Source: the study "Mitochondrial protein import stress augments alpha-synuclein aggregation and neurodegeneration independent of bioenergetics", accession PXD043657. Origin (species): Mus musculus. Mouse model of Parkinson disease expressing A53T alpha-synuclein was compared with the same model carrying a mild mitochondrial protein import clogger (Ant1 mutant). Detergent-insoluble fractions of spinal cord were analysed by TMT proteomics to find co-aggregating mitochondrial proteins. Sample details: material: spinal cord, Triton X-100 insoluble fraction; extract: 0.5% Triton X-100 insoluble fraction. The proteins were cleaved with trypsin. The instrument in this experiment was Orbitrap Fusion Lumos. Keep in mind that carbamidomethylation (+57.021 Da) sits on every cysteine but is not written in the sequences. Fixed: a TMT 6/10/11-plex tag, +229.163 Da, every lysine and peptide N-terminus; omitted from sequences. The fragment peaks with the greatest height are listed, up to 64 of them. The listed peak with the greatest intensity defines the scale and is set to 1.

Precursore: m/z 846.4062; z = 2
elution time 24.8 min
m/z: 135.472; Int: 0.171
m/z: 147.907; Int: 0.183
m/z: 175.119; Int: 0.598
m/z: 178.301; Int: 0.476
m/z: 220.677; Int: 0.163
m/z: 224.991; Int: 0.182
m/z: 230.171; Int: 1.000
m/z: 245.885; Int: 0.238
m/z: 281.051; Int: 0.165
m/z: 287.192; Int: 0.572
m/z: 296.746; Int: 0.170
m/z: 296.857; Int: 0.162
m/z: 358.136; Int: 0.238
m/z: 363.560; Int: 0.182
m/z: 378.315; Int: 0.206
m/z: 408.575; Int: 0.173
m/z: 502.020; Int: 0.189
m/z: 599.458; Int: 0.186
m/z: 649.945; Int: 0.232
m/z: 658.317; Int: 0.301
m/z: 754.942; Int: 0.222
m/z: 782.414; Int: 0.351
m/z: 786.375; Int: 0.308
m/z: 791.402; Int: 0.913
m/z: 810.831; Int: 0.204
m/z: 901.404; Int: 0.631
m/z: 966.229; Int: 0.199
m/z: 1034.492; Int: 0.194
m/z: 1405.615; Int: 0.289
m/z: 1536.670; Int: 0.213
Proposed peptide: GPCNQDSSNSLQR
Match confidence: 90%
Calculated monoisotopic mass: 1690.7896 Da | Explained intensity: 54% | Bonds covered: 5 of 12 | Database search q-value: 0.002 | Precursor neutral mass: 1690.798 Da
Marked peaks:
mz,ion
175.119,y1
230.171,cleaved tag
287.192,b1
358.136,internal NQD
658.317,b4
786.375,b5
791.402,y7
901.404,b6
1034.492,y9
1405.615,y12